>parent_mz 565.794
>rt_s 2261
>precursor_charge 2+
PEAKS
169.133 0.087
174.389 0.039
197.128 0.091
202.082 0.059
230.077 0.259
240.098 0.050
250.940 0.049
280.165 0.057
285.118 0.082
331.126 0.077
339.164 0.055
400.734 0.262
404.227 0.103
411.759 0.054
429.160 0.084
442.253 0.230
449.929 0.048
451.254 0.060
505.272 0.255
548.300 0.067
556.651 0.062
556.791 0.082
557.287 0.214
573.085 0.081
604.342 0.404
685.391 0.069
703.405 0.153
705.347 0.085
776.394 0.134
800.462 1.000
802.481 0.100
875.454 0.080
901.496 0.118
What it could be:
* DNTPVVTTQR, very strong, 99%
PTMs: none; Chemical formula: C46H79N15O18; Theoretical neutral mass: 1129.5728 Da; Bond coverage: 6 of 9; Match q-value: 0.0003; Measured neutral mass: 1129.573 Da
Matched peaks: {"y3+": 404.23, "y4+": 505.27, "y5+": 604.34, "y6+": 703.41, "y7+": 800.46, "y7++": 400.73, "y8+": 901.50, "y8++": 451.25, "b2+": 230.08, "b3+": 331.13, "y6-H2O+": 685.39, "y8-H2O++": 442.25, "a2+": 202.08, "p-H2O++": 556.79, "p-NH3++": 557.29, "int(PV-CO)": 169.13, "int(PV)": 197.13}

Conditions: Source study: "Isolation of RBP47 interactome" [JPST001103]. The sample comes from Arabidopsis thaliana. Sample conditions: material: leaf; extract: anti-GFP immunoprecipitate, on-bead tryptic digest. The peptides come from proteins digested with trypsin. The spectra were recorded on LTQ Orbitrap.